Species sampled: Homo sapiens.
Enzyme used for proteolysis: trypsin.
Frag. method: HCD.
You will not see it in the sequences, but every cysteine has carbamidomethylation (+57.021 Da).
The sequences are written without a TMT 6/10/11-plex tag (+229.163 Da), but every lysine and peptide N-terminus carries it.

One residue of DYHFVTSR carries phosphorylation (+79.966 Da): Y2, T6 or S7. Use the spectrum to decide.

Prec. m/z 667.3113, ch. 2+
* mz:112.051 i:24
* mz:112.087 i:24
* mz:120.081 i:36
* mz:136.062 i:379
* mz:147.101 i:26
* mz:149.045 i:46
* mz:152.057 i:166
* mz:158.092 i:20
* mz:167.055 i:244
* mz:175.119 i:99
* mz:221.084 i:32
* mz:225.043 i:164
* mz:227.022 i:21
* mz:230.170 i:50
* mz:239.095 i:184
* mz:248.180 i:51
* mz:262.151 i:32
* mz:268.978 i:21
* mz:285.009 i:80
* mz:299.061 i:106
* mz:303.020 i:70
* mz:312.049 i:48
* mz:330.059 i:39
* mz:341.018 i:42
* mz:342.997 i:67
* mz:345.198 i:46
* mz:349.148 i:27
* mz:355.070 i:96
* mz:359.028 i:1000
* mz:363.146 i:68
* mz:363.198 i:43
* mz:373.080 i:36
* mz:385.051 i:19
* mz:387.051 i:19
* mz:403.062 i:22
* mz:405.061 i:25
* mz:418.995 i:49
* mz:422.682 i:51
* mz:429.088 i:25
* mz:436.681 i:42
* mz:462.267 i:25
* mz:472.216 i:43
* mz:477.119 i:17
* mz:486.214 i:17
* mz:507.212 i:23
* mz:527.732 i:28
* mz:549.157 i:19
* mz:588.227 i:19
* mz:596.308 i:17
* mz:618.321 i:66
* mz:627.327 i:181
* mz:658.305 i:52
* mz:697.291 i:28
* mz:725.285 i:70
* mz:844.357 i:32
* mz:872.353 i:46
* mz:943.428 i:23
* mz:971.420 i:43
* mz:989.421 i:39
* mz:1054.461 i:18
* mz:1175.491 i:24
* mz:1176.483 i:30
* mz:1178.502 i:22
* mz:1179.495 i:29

DY[+79.9663]HFVTSR, modified at Y2. Take y3 at 363.198, b3 at 725.285 and b4 at 872.353: this evidence fits Y2 and not T6. There is a fit between y3 at 363.198, b3 at 725.285 and b4 at 872.353 and Y2, and none between y3 at 363.198, b3 at 725.285 and b4 at 872.353 and S7.

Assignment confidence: confident, 99%
Identified fragments: 175.119 is y1; 725.285 is b3; 618.321 is precursor-H3PO4²⁺; 658.305 is precursor-H2O²⁺; 230.170 is whole tag; 345.198 is b1; 872.353 is b4; 971.420 is b5; 363.198 is y3; 436.681 is b4²⁺; 989.421 is y7; 120.081 is imm(F); 262.151 is y2; 844.357 is a4; 697.291 is a3; 527.732 is b6-H2O²⁺; 462.267 is y4; 112.087 is imm(R-NH3); 943.428 is a5; 158.092 is y1-NH3; 588.227 is b2; 1054.461 is b6-H2O; 486.214 is b5²⁺